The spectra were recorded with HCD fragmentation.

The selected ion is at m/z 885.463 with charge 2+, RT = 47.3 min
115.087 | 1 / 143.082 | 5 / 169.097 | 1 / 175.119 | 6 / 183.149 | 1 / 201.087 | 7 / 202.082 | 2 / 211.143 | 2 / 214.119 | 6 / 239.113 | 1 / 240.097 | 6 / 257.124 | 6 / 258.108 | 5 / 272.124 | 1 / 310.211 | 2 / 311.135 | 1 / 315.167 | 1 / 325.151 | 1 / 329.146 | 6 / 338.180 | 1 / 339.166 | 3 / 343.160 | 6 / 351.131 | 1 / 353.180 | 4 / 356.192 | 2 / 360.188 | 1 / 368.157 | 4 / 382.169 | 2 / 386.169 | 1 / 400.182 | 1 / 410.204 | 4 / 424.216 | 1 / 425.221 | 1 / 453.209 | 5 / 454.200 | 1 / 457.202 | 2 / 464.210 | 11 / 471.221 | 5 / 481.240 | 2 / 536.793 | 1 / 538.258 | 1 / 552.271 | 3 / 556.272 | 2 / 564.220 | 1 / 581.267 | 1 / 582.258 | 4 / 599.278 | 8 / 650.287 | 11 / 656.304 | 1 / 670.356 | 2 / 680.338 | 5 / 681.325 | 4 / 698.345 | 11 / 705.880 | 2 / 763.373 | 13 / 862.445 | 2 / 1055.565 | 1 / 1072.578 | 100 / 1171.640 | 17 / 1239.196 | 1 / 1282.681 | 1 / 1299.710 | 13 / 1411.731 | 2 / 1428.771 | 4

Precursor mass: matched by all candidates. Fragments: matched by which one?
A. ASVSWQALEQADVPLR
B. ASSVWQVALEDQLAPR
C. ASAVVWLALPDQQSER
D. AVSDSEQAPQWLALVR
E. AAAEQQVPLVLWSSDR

AAAEQQVPLVLWSSDR (E).

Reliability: 99%
Peak assignments: 115.09 a2, 143.08 b2, 175.12 y1, 183.15 int(PL-CO), 201.09 int(AE), 211.14 int(PL), 214.12 b3, 240.10 int(EQ-H2O), 257.12 int(QQ), 258.11 int(EQ), 272.12 int(AAE), 310.21 int(VPL), 311.14 int(AEQ-H2O), 315.17 a4, 325.15 b4-H2O, 329.15 int(AEQ), 343.16 b4, 356.19 int(QQV), 368.16 int(EQQ-H2O), 386.17 int(EQQ), 400.18 int(AAEQ), 453.21 b5-H2O, 457.20 int(AEQQ), 464.21 y4, 471.22 b5, 536.79 y9(2+), 581.27 b6-H2O, 582.26 b6-NH3, 599.28 b6, 650.29 y5, 670.36 a7, 680.34 b7-H2O, 681.33 b7-NH3, 698.35 b7, 763.37 y6, 862.45 y7, 1072.58 y9, 1171.64 y10, 1282.68 y11-NH3, 1299.71 y11